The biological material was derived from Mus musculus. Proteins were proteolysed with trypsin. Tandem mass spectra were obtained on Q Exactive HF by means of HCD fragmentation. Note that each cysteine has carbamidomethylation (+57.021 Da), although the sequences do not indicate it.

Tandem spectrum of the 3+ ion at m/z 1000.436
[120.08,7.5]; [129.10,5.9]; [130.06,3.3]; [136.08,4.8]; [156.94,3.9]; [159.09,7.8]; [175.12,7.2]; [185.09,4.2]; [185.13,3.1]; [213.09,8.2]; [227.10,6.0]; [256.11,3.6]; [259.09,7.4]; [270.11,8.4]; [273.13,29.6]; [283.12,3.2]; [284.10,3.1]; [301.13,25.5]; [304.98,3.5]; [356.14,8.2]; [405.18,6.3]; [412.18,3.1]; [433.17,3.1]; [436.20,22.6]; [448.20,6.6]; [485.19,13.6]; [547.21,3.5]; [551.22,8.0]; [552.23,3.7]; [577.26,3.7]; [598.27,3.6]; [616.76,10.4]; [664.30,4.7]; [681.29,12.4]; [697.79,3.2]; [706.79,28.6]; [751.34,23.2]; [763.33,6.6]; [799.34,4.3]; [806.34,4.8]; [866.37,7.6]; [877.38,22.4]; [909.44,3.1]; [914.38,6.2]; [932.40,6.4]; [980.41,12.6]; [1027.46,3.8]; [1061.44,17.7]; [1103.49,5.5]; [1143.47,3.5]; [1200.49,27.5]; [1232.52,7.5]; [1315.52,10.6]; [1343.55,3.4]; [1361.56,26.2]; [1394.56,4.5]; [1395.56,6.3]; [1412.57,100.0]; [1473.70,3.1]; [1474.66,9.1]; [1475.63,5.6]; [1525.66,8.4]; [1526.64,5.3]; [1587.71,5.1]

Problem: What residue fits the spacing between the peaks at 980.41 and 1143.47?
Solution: Observed 163.06, residue mass 163.06, matched to tyrosine (Y).

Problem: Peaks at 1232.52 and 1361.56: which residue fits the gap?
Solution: The step is 129.04; glutamate (E) has residue mass 129.04 and matches it.

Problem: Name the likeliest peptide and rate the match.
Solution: NWFDKDAPEEEIIPDGYNDSLDTCR
Confidence: 99%
Next best: n/a

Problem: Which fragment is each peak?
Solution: 120.08 = imm(F), 136.08 = imm(Y), 159.09 = imm(W), 175.12 = y1, 185.09 = int(PD-28), 213.09 = int(PD), 227.10 = int(PE), 259.09 = int(EE), 270.11 = int(PDG), 273.13 = a2, 283.12 = b2-18, 284.10 = b2-17, 301.13 = b2, 356.14 = int(PEE), 433.17 = int(PDGY), 436.20 = y3, 448.20 = b3, 485.19 = int(PEEE), 547.21 = int(PDGYN), 551.22 = y4, 598.27 = int(PEEEI), 616.76 = b10(2+), 664.30 = y5, 681.29 = b11(2+), 697.79 = y12-18(2+), 706.79 = y12(2+), 751.34 = y6, 763.33 = y13(2+), 806.34 = b6, 866.37 = y7, 877.38 = b7, 980.41 = y8, 1143.47 = y9, 1200.49 = y10, 1232.52 = b10, 1315.52 = y11, 1343.55 = b11-18, 1361.56 = b11, 1394.56 = y12-18, 1395.56 = y12-18 M+1, 1412.57 = y12, 1525.66 = y13

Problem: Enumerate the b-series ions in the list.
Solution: b2, b3, b6, b7, b10 and b11.